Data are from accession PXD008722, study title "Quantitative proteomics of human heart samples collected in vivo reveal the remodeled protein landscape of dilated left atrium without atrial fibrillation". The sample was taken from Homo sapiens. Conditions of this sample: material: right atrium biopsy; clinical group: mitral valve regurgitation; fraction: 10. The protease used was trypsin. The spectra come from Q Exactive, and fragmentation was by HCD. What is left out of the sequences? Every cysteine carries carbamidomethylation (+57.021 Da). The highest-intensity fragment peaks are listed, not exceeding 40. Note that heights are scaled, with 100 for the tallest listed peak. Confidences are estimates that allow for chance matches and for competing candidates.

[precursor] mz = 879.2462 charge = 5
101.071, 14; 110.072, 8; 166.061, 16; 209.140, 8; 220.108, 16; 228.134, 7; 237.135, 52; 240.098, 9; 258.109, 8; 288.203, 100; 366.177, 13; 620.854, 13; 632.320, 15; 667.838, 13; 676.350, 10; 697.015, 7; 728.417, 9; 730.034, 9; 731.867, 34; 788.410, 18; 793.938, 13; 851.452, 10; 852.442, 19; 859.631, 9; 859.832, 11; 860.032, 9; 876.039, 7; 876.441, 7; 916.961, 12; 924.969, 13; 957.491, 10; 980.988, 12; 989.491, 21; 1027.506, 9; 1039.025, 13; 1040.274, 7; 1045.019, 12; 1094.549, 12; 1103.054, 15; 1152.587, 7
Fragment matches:
m/z 288.203: y(2)+
m/z 237.135: b(2)+
m/z 731.867: b(12)++
m/z 989.491: y(17)++
m/z 852.442: b(14)++
m/z 788.410: b(13)++
m/z 632.320: b(10)++
m/z 1103.054: y(19)++
m/z 101.071: Imm-Q
m/z 667.838: b(11)++
m/z 793.938: y(14)++
m/z 1039.025: y(18)++
m/z 924.969: y(16)++
m/z 620.854: y(11)++
m/z 366.177: b(3)+
m/z 1094.549: b(18)++
m/z 916.961: b(15)++
m/z 1045.019: b(17)++
m/z 980.988: b(16)++
m/z 957.491: y(17)-CH4SO++
m/z 851.452: y(15)++
m/z 728.417: y(13)++
m/z 730.034: b(18)+++
m/z 240.098: int(QE-H2O)
m/z 209.140: a(2)+
m/z 258.109: int(QE)
m/z 110.072: Imm-H
m/z 697.015: b(17)+++
m/z 228.134: int(QV)
m/z 1152.587: y(20)++
Assignment: VHEEEIRELQAQLQEQQVQVEM(ox)DMSKPDLTAALRDIR (0.98)
PTMs: oxidation on M22
Mass error: +2.2 ppm
Source protein: Desmin (DES, P17661)
Residues: 242-278
Measured neutral mass: 4391.195 Da
Order not shown by the fragments: V1-H2, E4-Q10, S25-K26, P27-D35, I36-R37